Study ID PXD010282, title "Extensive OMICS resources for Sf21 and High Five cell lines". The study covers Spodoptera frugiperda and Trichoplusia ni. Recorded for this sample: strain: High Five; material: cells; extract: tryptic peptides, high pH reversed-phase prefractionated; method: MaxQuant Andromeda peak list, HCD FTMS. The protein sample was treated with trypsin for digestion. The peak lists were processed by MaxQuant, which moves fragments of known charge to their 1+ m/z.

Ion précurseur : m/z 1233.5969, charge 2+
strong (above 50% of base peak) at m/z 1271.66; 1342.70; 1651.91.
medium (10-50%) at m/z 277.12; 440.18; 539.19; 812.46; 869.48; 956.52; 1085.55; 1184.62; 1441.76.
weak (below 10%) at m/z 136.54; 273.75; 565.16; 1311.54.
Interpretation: FEYMEDPIVASVESGPPLTTQR (very high)
Mods: none
Molecular formula: C109H168N26O37S
Bond coverage: 11 of 21
Species: Trichoplusia ni
Peak assignments:
- 277.12: b2+
- 440.18: b3+
- 812.46: y7+
- 869.48: y8+
- 956.52: y9+
- 1085.55: y10+
- 1184.62: y11+
- 1271.66: y12+
- 1342.70: y13+
- 1441.76: y14+
- 1651.91: y16+